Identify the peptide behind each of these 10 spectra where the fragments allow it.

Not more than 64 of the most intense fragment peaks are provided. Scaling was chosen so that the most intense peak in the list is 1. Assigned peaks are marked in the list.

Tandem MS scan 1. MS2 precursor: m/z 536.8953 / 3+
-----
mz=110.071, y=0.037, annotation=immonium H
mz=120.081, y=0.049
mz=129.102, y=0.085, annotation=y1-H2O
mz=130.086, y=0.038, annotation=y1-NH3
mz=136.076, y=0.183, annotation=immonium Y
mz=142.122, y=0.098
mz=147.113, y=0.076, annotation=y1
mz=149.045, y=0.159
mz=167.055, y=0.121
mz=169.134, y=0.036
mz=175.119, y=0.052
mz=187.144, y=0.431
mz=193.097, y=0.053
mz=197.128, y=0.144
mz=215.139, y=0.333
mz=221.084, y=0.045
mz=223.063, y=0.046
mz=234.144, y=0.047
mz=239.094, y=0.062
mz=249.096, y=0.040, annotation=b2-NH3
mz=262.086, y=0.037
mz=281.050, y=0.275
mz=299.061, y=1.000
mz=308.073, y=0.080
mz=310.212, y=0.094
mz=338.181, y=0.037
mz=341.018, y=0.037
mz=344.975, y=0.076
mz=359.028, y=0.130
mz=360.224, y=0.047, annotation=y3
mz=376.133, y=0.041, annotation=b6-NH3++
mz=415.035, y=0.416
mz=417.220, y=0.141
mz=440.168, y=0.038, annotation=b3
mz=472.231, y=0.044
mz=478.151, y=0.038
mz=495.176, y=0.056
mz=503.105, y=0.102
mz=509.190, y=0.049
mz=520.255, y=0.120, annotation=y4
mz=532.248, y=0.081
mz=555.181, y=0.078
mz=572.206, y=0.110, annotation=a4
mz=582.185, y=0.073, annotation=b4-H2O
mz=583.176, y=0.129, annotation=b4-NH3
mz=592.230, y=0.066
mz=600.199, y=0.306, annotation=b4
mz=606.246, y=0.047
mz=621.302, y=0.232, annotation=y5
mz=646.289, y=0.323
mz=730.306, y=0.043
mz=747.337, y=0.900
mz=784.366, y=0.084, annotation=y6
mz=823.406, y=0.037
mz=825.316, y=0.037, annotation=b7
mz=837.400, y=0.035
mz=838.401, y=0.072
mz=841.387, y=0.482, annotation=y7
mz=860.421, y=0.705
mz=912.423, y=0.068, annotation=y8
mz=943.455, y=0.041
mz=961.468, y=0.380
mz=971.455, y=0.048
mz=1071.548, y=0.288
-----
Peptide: QHC[Propionamide]C[Carbamidomethyl]PAGYTC[Carbamidomethyl]NVK
Probability: 0.75

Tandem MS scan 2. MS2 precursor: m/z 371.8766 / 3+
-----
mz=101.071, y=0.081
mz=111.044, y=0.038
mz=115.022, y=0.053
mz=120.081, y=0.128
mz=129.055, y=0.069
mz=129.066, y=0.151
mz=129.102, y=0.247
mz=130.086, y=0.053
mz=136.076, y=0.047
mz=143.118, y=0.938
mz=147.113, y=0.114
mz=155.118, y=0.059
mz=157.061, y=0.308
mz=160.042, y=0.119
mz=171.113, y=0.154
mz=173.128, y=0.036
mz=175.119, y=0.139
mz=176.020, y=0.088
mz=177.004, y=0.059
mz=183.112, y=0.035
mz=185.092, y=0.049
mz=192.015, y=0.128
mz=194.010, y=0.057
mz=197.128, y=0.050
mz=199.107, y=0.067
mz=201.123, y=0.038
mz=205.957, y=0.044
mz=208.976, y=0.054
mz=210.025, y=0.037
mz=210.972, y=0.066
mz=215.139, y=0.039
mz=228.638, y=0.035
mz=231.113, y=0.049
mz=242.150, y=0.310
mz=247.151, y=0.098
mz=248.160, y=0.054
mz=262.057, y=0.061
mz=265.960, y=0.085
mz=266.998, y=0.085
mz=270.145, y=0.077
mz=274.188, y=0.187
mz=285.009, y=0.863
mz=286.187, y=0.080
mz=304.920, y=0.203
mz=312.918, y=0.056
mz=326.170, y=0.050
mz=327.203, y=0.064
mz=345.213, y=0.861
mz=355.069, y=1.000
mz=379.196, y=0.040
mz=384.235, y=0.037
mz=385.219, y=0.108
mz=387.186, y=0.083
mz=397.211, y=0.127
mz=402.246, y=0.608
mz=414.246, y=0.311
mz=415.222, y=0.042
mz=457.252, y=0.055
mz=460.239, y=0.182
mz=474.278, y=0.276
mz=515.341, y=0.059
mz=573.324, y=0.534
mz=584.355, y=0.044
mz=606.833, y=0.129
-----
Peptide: unidentified

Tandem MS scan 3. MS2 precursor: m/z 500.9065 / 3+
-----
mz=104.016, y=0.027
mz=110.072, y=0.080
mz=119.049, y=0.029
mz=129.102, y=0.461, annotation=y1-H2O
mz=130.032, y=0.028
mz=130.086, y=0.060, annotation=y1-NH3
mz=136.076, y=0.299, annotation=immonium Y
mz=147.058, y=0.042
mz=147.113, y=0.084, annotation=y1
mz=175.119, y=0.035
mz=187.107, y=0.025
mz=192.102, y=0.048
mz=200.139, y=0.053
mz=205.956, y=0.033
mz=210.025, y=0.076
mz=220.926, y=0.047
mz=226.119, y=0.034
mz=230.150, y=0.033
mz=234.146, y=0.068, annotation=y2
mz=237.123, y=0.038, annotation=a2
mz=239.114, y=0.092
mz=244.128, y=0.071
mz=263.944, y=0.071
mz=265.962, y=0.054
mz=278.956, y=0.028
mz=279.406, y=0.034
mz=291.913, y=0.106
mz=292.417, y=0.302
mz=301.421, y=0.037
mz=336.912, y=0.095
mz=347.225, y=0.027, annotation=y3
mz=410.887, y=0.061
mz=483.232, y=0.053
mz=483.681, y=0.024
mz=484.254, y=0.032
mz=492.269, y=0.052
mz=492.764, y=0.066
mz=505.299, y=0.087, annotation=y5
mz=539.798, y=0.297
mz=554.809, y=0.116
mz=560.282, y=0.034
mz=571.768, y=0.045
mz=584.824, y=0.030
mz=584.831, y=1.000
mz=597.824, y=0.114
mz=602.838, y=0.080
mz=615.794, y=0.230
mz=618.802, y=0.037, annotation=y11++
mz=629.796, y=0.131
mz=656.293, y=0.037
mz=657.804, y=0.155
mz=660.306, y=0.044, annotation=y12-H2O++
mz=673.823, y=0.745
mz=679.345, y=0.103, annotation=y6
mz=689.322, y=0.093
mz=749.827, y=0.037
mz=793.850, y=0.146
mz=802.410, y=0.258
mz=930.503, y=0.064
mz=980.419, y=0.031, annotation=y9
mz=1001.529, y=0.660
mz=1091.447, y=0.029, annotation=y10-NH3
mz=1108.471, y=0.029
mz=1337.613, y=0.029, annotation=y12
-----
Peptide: YTKQDGEC[Propionamide]GTLSK
Probability: 0.40

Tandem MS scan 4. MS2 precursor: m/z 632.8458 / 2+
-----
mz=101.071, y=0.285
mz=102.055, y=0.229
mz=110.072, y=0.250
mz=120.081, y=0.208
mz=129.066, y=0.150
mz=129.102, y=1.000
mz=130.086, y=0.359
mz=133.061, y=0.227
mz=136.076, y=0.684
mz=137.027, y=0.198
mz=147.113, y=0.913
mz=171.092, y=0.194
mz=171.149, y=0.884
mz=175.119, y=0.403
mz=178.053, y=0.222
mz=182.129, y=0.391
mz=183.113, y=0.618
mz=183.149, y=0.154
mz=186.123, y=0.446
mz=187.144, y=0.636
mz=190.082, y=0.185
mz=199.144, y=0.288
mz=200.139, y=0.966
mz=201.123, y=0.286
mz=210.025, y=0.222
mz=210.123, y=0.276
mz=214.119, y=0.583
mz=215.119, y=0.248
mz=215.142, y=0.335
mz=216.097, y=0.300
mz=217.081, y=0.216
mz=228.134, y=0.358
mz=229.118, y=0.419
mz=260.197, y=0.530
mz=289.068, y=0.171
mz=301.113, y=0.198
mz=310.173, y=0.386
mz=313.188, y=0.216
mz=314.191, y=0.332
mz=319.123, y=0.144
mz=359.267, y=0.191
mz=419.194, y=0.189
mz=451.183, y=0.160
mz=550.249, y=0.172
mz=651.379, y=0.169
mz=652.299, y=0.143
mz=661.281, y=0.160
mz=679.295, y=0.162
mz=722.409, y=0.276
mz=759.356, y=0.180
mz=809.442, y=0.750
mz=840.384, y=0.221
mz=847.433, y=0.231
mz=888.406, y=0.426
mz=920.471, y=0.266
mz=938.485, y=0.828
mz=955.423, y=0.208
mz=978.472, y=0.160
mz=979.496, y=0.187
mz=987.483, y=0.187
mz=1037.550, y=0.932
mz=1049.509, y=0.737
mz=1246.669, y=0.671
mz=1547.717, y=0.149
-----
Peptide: none found

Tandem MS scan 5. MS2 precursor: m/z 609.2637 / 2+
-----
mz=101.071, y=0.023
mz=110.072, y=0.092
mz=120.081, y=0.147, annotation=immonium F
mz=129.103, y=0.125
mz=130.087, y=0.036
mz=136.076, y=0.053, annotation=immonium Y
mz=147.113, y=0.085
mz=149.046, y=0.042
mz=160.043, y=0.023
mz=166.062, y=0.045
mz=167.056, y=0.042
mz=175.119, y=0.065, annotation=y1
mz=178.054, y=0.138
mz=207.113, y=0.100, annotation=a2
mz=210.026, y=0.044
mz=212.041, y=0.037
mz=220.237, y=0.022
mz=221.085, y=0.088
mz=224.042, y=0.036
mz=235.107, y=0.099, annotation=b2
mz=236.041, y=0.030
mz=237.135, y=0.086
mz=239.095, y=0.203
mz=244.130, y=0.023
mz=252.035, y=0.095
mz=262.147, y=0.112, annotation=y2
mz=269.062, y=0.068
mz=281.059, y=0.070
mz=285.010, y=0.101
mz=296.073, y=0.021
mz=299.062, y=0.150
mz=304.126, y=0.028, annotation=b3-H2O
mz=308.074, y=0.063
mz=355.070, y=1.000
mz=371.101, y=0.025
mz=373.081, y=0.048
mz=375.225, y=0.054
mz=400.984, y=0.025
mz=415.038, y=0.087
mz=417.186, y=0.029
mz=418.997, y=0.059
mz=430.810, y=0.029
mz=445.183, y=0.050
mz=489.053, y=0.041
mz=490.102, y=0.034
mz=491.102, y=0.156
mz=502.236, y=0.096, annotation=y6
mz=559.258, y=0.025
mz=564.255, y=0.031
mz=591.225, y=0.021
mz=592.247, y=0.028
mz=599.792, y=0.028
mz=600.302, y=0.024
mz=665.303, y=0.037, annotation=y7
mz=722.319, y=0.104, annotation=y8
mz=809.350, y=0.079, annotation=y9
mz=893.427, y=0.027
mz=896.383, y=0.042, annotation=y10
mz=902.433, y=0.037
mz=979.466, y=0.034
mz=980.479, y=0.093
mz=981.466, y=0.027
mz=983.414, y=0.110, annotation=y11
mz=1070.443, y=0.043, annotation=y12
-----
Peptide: FSSSSGYGGGS[Dehydrated]SR
Probability: 0.65
Next best: FSSSSGYGGGSS[Dehydrated]R 0.20
These differ only in where the modification sits.

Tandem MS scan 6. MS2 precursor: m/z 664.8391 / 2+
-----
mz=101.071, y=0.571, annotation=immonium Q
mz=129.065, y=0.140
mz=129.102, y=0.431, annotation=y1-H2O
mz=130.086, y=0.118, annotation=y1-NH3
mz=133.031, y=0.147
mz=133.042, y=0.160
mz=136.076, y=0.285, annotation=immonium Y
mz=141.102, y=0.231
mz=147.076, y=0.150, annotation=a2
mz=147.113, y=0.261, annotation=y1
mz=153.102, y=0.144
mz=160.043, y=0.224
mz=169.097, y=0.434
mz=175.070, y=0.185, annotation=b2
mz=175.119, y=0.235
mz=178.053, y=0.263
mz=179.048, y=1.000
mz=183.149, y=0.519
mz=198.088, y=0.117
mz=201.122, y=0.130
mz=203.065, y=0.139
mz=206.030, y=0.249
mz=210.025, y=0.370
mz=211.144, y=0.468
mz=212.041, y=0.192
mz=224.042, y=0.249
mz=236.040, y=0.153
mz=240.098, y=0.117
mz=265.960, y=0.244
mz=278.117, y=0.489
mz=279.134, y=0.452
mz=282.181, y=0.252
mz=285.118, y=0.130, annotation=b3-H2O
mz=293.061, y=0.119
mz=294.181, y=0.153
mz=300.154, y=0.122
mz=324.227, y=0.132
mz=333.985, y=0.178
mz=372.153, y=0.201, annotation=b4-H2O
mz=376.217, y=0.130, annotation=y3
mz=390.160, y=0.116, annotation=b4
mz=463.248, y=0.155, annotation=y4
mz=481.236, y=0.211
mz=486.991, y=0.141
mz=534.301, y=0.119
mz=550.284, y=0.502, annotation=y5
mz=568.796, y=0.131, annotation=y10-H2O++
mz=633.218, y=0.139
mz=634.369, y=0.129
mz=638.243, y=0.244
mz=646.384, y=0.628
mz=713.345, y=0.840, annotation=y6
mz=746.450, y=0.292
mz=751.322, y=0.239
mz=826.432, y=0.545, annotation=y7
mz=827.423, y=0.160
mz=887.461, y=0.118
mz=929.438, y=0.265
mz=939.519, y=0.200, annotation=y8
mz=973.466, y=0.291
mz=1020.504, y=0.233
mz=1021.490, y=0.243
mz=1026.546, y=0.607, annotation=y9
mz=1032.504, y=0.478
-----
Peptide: SSQSLLYSSTQK
Probability: 0.75

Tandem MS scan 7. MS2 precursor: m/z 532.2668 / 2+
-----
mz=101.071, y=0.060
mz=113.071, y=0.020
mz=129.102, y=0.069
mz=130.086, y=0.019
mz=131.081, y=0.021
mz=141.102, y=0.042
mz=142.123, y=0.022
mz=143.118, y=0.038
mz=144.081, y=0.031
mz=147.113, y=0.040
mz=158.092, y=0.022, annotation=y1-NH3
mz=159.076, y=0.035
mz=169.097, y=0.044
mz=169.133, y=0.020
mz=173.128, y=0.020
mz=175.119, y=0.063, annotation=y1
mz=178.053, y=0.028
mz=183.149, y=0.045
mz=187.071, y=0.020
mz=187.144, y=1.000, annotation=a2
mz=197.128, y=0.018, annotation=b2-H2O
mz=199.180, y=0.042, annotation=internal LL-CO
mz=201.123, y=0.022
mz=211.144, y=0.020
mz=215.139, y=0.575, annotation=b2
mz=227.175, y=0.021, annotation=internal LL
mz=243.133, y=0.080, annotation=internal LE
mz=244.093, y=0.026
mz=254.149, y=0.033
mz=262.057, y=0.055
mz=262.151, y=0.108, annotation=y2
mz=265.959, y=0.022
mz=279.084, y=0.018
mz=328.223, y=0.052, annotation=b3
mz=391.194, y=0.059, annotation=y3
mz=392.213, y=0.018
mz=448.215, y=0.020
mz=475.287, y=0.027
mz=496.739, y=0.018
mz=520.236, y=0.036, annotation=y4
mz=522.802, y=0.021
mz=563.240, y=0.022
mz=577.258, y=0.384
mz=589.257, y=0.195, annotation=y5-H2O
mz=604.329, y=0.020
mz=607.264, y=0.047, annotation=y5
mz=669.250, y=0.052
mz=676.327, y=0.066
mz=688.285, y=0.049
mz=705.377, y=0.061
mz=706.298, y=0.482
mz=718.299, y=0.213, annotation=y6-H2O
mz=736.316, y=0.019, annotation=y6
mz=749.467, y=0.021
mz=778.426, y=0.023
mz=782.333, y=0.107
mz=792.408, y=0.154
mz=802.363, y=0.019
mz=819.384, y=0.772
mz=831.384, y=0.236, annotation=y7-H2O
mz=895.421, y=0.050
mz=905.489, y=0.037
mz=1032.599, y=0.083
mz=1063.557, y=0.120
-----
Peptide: TLLESEESR
Probability: 0.75

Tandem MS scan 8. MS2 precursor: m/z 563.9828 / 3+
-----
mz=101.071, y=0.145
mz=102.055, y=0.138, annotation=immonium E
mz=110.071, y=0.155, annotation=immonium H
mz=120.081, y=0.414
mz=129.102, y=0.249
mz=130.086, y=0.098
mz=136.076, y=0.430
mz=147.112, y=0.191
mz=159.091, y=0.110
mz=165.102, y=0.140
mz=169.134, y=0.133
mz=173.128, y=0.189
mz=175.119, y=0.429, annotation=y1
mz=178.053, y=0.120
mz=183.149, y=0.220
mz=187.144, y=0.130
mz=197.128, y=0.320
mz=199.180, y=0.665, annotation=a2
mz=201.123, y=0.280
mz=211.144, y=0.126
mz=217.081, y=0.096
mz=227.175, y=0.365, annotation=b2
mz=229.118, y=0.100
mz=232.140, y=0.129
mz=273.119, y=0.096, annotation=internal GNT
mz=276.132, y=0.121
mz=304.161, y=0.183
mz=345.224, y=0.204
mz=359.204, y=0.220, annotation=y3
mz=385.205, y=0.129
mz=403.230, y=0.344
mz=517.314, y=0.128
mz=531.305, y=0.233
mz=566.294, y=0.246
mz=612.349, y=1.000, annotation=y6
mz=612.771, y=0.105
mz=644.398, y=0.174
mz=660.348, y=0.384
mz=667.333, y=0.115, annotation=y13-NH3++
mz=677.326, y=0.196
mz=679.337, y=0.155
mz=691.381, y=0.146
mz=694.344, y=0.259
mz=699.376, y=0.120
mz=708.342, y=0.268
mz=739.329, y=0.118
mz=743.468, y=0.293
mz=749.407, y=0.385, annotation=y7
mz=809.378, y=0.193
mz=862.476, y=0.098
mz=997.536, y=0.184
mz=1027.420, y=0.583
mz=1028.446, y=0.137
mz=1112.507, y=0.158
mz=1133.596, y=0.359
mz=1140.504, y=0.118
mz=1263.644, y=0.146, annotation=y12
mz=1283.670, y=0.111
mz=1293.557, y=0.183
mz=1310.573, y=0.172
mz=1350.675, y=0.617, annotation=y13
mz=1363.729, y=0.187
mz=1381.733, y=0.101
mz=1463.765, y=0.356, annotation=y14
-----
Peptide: LLISEGNTLHPGVPSR
Probability: 0.75

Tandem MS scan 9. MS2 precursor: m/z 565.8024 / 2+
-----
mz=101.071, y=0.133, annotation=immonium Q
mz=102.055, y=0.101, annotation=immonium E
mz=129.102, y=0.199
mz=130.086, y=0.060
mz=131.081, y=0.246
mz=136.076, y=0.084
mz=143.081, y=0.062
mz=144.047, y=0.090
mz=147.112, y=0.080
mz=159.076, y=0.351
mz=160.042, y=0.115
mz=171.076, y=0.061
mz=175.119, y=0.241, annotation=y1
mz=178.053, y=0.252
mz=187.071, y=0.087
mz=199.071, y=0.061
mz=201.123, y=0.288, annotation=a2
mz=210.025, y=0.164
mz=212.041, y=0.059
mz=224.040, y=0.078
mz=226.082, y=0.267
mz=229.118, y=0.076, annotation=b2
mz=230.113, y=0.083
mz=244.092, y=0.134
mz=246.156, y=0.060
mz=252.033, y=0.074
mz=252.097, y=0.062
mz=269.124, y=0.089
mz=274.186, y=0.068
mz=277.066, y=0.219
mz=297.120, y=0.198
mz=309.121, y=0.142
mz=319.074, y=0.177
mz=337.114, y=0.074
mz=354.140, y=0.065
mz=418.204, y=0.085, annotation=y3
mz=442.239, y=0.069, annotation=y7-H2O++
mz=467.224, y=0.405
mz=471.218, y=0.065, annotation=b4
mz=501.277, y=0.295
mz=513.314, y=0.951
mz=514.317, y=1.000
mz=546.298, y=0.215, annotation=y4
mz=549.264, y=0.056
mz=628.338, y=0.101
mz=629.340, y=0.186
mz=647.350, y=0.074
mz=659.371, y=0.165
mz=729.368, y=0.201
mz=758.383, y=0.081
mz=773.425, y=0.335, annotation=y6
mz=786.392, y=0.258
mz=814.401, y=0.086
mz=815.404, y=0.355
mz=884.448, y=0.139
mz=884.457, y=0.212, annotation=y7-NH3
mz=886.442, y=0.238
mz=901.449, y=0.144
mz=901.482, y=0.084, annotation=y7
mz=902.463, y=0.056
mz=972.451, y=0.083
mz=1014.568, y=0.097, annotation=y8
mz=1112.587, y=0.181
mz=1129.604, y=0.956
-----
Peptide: DLQNIKNER selected as M+1
Probability: 0.99
PTMs: none | Monoisotopic mass: 1128.5887 Da

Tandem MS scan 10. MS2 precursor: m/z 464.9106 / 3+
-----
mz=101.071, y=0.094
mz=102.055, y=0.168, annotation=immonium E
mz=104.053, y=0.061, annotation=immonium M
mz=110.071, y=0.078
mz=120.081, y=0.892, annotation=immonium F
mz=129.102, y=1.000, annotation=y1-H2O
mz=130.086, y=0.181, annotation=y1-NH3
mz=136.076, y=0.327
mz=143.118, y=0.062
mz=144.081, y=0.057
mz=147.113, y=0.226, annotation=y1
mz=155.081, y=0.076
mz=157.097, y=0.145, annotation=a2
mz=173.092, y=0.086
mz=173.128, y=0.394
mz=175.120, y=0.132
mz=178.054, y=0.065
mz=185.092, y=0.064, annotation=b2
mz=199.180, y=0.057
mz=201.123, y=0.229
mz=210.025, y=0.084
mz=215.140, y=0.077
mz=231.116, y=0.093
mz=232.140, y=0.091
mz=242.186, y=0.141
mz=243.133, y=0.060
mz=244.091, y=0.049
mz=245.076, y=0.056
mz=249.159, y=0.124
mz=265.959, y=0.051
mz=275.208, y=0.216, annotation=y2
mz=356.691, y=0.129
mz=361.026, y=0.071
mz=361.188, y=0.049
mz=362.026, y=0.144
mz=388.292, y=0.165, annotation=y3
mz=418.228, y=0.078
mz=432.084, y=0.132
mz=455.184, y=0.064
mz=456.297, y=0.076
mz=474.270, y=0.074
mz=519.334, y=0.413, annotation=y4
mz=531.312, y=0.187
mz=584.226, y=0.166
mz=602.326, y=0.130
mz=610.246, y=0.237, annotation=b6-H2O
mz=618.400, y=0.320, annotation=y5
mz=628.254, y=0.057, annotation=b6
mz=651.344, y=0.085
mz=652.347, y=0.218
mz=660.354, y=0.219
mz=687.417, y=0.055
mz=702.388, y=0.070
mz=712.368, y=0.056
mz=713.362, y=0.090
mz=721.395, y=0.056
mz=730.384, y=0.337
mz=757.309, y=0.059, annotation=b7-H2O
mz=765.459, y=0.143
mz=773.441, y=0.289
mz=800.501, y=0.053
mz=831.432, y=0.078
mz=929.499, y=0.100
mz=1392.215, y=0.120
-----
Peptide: TT[Dehydrated]AENEFVMLKK
Probability: 0.50
Next best: T[Dehydrated]TAENEFVMLKK 0.20; TTAE[Dehydrated]NEFVMLKK 0.10; TTAENE[Dehydrated]FVMLKK 0.10
These differ only in where the modification sits.

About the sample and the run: The sample was obtained from Mus musculus. Enzyme used for proteolysis: trypsin. Fragment m/z values are singly charged equivalents where a charge could be assigned, and as recorded otherwise.